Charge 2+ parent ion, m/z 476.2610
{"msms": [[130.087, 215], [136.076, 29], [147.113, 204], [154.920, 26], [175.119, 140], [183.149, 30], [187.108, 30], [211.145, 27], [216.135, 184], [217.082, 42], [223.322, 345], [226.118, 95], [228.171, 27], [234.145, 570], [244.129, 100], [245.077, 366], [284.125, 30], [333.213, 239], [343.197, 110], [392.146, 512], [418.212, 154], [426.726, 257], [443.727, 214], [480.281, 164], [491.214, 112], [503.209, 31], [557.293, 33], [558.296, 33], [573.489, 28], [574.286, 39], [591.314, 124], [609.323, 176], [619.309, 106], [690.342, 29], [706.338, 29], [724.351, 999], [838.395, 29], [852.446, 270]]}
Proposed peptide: VKDEFVSK [very strong, 99%]
Modifications: none
Formula: C43H70N10O14
Error: +0.2 ppm
Backbone bonds with an ion: 7 of 7
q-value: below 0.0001
Taxon: Cajanus cajan
Peak assignments:
  130.087 y1-NH3
  147.113 y1
  187.108 int VS
  211.145 b2-NH3
  216.135 y2-H2O
  217.082 int DE-CO
  228.171 b2
  234.145 y2
  244.129 int KD
  245.077 int DE
  333.213 y3
  343.197 b3
  392.146 int DEF
  418.212 y7-NH3^2
  426.726 y7^2
  480.281 y4
  491.214 int DEFV
  591.314 y5-H2O
  609.323 y5
  619.309 b5
  706.338 y6-H2O
  724.351 y6
  852.446 y7

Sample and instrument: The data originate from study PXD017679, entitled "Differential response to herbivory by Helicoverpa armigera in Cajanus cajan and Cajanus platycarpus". Sample species: Cajanus cajan. Recorded for this sample: material: leaf. Protein cleavage by trypsin. Spectra were acquired on Q Exactive HF.